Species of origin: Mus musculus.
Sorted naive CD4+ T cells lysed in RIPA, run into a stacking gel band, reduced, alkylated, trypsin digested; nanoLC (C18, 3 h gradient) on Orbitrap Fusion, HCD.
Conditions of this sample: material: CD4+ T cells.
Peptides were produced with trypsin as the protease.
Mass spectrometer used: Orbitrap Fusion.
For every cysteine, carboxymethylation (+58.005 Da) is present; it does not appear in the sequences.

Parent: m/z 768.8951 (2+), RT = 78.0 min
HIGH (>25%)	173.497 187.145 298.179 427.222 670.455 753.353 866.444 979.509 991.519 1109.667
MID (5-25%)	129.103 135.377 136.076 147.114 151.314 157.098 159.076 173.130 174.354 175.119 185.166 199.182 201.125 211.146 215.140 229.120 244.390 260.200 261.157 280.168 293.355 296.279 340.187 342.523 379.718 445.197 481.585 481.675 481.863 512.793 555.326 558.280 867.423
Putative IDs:
  LDTDILLGSTCSLK | high, 99%
Modified residues: only the fixed ones; Calculated mass: 1535.7753 Da; Matched intensity: 28%; Bonds covered: 7 of 13; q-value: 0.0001
Explained peaks: 129.103 y1-18, 147.114 y1, 201.125 a2, 229.120 b2, 260.200 y2, 445.197 b4, 558.280 b5, 753.353 y7, 866.444 y8, 979.509 y9